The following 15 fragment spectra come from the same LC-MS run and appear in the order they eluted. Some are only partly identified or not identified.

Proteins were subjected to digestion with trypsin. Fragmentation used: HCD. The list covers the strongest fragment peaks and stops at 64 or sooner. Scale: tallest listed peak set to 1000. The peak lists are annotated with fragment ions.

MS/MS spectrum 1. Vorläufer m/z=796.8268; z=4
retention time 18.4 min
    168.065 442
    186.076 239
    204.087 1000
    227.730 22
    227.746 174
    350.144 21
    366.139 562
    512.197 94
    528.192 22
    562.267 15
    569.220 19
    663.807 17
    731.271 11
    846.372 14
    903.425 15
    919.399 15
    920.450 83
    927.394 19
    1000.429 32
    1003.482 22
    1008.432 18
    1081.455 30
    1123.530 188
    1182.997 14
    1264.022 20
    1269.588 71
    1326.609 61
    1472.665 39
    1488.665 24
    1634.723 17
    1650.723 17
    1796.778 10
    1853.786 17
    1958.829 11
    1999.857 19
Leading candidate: unknown

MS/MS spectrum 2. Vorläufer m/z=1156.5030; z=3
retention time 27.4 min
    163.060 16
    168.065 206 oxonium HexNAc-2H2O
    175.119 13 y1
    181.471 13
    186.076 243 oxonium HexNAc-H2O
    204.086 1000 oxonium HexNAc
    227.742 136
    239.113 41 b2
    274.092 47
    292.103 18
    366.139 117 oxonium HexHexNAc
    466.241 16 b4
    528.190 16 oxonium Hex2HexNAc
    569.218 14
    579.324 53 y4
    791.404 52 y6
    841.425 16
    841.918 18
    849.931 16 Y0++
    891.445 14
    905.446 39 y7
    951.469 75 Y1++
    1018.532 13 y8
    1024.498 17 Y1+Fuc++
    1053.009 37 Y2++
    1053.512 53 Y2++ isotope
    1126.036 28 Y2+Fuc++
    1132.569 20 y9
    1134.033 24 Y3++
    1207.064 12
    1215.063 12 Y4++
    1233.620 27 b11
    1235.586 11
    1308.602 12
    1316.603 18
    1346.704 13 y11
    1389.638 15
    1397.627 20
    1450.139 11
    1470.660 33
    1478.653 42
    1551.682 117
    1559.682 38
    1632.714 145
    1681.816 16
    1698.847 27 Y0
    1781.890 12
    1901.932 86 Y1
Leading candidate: THNLTNLNPDLQYR, glycosylated (about 1769 Da of glycan, composition uncertain)
Probability correct: 0.90

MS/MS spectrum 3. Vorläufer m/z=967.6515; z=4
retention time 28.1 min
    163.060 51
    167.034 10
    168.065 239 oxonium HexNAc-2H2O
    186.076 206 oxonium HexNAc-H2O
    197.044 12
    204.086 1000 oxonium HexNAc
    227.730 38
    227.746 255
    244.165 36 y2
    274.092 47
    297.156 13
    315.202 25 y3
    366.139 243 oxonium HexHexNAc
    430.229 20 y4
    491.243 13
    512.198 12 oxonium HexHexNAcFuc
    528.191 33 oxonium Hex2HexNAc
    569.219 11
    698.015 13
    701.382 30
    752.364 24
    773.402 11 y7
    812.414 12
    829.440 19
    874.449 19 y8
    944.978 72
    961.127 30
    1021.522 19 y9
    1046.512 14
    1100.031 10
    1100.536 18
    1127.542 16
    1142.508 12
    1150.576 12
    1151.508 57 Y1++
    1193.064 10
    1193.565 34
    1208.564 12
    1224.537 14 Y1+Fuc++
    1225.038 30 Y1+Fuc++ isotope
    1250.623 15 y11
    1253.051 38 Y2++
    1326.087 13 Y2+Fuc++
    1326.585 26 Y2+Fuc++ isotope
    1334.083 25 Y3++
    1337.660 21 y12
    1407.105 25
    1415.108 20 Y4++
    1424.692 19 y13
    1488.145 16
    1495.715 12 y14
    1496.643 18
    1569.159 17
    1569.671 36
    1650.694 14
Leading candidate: GTN[Glycan:HexNAc4Hex5Fuc1]ESDASSTQFTTEIDAPK
Probability correct: 0.90
Backbone bonds with an ion: 10 of 19

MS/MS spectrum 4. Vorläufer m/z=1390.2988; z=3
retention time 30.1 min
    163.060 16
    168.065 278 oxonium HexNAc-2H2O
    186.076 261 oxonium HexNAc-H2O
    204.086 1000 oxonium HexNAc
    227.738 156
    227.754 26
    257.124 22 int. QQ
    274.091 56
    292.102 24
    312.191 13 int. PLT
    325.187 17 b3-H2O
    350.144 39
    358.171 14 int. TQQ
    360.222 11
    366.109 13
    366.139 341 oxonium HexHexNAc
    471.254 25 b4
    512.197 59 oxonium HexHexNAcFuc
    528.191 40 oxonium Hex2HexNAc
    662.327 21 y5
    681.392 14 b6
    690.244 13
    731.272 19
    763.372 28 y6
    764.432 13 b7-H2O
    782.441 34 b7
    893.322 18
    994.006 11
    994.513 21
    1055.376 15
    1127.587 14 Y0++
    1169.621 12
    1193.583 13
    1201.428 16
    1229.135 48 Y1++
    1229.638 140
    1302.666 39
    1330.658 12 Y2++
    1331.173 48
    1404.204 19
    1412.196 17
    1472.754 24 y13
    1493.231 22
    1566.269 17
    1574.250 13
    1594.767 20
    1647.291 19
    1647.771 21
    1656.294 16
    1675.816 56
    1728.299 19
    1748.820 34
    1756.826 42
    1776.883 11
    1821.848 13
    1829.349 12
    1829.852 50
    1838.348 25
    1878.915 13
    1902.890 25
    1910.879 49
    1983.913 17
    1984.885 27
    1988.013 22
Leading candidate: ITQQPLTPASQVNLTC[Carbamidomethyl]QVQK, glycosylated (about 1915 Da of glycan, composition uncertain)
Probability correct: 0.90

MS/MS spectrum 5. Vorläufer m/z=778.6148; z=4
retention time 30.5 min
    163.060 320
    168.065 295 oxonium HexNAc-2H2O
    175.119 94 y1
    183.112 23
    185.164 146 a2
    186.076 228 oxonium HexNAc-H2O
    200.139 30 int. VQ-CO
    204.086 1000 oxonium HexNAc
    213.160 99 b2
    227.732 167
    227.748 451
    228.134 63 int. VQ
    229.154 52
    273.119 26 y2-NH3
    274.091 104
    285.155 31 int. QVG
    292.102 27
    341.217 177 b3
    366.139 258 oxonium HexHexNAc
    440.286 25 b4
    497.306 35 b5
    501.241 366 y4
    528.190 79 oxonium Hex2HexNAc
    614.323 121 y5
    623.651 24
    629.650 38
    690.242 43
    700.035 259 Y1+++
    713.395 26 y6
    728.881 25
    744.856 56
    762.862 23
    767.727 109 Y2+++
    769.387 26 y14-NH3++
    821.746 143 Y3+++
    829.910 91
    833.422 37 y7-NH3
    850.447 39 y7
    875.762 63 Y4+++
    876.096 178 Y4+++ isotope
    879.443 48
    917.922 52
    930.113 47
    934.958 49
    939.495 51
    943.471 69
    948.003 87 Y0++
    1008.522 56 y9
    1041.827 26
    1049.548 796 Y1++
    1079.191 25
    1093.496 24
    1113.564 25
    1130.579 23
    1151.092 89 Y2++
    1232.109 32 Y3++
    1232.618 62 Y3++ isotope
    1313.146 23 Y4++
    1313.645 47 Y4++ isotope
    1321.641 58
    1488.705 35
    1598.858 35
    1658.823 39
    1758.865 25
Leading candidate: LVQVGIYNGTHVIPNDR with an N-glycan of about 1216 Da, composition not settled
Probability correct: 0.90

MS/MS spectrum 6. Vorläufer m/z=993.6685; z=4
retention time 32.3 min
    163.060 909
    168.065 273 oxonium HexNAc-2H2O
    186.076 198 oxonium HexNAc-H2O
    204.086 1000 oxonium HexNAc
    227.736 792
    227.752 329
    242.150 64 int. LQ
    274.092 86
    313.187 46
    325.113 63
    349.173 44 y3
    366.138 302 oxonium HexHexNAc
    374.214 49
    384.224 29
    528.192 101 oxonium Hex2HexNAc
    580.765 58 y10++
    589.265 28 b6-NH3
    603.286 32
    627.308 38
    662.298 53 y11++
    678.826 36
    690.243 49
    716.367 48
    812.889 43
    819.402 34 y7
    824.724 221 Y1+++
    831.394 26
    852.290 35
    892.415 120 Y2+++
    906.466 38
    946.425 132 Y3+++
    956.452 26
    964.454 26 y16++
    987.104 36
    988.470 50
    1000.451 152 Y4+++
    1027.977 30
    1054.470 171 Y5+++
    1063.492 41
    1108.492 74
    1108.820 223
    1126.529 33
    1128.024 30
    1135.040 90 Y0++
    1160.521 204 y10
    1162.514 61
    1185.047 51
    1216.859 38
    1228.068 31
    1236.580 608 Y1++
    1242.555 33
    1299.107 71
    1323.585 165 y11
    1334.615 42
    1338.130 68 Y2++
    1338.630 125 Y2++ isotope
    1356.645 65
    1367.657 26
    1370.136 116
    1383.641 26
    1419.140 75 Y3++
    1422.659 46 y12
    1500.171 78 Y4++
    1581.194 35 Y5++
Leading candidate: AGVNYTLQVYPDEGYHISDK plus an N-glycan near 1703 Da; its composition is open
Probability correct: 0.90

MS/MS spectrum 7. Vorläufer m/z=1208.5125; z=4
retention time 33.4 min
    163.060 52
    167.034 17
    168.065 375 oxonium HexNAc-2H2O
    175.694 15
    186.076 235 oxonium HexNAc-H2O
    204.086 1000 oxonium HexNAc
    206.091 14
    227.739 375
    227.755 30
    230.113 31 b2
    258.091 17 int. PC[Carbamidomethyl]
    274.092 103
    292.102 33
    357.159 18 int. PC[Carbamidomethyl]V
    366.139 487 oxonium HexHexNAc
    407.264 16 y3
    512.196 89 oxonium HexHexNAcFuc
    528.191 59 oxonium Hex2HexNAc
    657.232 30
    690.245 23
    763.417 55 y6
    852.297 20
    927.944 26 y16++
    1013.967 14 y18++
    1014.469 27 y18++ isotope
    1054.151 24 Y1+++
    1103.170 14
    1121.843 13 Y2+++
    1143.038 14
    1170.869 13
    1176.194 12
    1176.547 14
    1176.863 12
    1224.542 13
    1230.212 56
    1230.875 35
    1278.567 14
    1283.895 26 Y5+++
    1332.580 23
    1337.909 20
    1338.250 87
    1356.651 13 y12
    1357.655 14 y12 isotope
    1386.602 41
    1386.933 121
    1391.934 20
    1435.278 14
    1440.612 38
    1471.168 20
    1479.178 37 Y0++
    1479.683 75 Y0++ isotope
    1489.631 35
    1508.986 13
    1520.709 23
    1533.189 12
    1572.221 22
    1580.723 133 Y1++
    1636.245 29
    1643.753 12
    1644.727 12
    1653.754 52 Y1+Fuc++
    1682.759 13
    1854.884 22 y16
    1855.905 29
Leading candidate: TQLGNC[Carbamidomethyl]SGIGDPTHYGYSTGQPC[Carbamidomethyl]VFIK carrying about 1874 Da of N-glycan of unsettled composition
Probability correct: 0.90

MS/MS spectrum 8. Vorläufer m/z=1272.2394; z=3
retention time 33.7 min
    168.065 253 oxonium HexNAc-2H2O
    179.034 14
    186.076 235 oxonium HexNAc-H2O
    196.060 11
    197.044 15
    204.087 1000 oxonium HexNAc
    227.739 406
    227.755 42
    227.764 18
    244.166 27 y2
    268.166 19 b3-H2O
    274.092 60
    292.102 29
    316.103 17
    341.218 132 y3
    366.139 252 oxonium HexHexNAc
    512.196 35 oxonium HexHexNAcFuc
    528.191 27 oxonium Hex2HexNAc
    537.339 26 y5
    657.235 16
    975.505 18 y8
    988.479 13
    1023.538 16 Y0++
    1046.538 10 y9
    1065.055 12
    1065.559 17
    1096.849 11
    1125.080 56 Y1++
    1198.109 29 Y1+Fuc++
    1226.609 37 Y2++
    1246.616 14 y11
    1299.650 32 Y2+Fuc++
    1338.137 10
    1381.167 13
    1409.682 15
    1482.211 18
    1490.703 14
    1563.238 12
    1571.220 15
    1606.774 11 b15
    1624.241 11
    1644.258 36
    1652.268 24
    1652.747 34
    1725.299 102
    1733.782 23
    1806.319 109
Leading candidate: VSVVNSTLAEAHWDPVPPK, glycosylated (about 1769 Da of glycan, composition uncertain)
Probability correct: 0.90

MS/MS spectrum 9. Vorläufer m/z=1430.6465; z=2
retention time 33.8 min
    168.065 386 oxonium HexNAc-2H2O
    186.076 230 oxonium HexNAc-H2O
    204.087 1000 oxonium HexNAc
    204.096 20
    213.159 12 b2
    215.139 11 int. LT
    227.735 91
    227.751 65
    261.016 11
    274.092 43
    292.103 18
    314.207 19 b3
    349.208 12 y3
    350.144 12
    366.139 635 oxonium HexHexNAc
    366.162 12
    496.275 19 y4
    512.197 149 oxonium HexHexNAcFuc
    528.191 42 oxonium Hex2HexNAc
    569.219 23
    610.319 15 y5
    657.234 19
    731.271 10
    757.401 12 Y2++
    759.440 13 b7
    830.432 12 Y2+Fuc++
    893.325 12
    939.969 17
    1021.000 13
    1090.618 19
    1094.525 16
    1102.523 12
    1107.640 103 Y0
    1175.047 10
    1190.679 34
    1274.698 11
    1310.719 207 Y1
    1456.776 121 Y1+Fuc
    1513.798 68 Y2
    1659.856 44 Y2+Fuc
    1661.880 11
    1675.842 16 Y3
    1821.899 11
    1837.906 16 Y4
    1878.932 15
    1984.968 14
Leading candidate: VLTLANFTTK, glycosylated (about 1753 Da of glycan, composition uncertain)
Probability correct: 0.90

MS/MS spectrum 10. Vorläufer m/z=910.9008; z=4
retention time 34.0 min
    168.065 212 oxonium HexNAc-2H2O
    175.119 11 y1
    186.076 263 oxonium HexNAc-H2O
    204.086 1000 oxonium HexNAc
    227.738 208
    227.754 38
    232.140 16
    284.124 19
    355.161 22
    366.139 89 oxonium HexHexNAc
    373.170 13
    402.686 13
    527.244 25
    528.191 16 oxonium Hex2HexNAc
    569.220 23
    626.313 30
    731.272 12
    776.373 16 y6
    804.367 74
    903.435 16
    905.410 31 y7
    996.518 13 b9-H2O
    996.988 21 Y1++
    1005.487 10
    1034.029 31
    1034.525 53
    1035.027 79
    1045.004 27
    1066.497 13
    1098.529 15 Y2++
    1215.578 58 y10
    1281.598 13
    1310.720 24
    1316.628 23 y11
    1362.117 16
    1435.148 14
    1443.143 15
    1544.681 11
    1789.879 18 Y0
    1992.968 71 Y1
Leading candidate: FLNVTPNVEVNVEC[Carbamidomethyl]R with an N-glycan of about 1851 Da, composition not settled
Probability correct: 0.90

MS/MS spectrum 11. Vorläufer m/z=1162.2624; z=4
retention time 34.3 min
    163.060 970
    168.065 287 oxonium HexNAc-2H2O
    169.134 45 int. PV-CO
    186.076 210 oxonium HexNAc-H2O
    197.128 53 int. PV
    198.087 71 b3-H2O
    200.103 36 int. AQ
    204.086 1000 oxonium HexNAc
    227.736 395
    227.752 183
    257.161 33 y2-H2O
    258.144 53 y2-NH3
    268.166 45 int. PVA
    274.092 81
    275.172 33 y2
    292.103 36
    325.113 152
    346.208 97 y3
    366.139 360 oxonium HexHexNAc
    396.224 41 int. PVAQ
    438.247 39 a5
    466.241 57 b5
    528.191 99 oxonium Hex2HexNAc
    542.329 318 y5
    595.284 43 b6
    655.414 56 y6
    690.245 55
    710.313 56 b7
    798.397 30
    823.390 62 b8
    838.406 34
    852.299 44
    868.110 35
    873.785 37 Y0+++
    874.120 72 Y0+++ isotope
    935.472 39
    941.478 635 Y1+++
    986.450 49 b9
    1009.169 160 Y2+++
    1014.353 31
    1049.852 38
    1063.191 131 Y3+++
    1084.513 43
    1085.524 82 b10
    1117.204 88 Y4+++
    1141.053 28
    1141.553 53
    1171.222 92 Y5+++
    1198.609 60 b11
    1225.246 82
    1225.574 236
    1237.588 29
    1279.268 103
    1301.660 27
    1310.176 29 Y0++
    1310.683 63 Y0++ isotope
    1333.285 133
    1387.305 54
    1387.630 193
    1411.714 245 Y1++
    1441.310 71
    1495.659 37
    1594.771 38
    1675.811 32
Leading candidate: GSALHEDIYVLHDNGTLEIPVAQK carrying about 2027 Da of N-glycan of unsettled composition
Probability correct: 0.90

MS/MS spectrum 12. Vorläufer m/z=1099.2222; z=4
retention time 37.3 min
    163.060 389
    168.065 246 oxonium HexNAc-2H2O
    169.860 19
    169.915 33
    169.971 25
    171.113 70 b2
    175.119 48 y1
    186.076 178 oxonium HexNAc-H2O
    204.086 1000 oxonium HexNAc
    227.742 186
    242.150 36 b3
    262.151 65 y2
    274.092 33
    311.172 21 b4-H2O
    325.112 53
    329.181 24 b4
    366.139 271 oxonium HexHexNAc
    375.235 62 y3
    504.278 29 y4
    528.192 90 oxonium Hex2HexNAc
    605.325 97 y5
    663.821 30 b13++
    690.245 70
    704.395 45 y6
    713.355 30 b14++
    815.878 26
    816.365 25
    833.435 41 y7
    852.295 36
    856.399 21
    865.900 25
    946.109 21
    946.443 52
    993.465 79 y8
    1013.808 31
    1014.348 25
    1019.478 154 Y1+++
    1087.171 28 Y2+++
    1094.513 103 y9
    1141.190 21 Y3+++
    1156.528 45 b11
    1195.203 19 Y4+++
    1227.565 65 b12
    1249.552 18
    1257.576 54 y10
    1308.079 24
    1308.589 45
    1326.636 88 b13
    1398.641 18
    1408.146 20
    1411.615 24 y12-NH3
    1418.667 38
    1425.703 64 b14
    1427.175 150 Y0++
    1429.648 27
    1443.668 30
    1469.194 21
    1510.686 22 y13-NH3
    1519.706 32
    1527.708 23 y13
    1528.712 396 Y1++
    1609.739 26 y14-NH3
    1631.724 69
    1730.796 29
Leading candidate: GIASLTMDTHEAVVGN[Glycan:HexNAc2Hex7]YTC[Carbamidomethyl]EVTELSR
Probability correct: 0.90
Backbone bonds with an ion: 17 of 25

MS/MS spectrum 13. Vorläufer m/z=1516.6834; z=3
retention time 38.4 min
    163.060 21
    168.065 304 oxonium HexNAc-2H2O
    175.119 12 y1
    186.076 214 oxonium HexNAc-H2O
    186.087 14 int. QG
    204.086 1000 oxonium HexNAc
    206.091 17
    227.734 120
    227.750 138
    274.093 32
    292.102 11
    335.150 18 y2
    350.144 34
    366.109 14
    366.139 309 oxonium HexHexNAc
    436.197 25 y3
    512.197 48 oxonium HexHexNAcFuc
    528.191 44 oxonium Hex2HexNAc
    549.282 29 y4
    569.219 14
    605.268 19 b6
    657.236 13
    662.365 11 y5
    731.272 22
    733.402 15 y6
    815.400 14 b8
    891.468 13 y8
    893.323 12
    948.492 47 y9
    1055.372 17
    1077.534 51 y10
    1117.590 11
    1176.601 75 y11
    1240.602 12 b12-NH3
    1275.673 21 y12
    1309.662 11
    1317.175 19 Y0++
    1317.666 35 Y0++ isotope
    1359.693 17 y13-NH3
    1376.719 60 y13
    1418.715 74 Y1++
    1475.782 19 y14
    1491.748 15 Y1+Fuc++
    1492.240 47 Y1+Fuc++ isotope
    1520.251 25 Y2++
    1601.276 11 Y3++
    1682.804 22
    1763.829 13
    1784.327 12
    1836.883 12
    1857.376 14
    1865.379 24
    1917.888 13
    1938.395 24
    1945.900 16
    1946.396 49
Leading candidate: GSQGQFPLTQNVTVVEGGTAILTC[Carbamidomethyl]R carrying about 1915 Da of N-glycan of unsettled composition
Probability correct: 0.90

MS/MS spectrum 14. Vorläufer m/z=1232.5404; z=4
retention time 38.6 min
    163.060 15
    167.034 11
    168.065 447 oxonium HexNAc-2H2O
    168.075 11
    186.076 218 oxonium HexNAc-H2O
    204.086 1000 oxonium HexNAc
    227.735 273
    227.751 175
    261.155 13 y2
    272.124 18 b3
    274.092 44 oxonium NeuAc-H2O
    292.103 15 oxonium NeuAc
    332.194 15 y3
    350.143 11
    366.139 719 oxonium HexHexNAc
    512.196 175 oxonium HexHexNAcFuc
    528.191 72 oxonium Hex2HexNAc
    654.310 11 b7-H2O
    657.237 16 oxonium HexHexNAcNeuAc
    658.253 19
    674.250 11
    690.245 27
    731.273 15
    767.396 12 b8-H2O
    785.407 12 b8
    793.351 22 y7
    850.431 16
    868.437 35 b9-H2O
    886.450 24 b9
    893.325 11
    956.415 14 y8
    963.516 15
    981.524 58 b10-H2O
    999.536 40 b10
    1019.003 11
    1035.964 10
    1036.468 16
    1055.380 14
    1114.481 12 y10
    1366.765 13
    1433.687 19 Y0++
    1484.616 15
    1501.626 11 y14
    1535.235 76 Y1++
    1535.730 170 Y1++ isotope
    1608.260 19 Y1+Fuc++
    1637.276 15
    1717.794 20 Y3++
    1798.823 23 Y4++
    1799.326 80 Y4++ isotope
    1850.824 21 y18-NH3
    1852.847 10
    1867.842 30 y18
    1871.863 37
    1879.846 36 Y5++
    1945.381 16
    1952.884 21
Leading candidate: AEALGETLTLPGLVSADN[Glycan:HexNAc4Hex5Fuc1NeuAc1]GTYTC[Carbamidomethyl]EAANK picked at isotope +1
Probability correct: 0.90
Backbone bonds with an ion: 10 of 27

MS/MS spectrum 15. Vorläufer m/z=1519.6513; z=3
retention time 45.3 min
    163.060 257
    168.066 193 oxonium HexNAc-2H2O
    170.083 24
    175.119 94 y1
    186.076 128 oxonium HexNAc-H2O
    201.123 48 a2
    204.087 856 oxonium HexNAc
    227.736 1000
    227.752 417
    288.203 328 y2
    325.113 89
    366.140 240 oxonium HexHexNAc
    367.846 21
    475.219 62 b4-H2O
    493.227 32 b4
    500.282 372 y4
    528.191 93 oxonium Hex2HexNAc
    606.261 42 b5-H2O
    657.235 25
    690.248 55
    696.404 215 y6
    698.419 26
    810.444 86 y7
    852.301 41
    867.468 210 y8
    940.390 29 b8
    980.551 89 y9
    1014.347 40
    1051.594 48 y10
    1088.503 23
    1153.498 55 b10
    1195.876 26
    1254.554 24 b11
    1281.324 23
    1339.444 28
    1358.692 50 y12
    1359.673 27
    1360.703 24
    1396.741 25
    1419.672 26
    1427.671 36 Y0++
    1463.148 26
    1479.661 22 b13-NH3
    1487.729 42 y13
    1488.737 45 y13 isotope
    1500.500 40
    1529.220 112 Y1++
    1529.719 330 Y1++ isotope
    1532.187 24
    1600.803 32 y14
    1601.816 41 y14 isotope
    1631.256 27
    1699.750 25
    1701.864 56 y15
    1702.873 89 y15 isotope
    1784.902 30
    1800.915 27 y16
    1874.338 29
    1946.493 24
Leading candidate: DIYTMMGQN[Glycan:HexNAc2Hex8]VTLEC[Carbamidomethyl]FALGNPVPDIR
Probability correct: 0.90
Backbone bonds with an ion: 15 of 24